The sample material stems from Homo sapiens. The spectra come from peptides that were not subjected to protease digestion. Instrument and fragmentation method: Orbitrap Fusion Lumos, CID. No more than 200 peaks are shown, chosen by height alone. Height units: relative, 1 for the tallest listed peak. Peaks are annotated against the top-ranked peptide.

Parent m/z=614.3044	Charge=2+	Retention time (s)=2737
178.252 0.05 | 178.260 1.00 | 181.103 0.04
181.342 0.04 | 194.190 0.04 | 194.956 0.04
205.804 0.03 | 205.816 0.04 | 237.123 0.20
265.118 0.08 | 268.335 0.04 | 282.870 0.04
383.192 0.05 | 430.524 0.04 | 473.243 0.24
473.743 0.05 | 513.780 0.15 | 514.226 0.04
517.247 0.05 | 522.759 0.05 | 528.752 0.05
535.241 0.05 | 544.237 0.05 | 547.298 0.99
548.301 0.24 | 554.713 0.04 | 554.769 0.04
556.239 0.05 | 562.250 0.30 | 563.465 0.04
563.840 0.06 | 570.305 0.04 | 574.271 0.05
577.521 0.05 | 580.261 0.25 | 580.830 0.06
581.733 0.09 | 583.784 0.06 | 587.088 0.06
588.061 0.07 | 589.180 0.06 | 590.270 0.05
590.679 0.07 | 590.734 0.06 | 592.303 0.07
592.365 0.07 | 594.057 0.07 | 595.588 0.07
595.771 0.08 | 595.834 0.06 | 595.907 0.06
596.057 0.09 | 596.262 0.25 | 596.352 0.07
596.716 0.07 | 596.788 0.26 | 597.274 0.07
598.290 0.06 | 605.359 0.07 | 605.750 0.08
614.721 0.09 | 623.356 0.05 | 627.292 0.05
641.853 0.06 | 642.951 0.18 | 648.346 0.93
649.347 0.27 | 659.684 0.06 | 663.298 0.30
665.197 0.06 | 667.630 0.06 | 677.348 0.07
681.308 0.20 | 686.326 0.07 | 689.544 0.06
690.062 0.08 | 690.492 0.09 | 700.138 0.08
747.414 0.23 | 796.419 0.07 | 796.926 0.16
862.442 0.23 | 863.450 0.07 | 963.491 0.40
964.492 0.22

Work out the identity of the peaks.
mz,ion
547.298,y4
648.346,y5 +T
747.414,y6 +V
862.442,y7 +D
963.491,y8 +T
265.118,b2 +TY
580.261,b5 +TDV
681.308,b6 +T
473.243,y8-H2O++
554.769,y9-H2O++
562.250,b5-H2O
663.298,b6-H2O
522.759,b9-H2O++
237.123,a2
473.743,y8-H2O++ iso1
548.301,y4 iso1
649.347,y5 iso1
863.450,y7 iso1
964.492,y8 iso1

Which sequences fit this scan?
TYTDVTPRQF, probability 99%

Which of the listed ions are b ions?
b2, b5 and b6.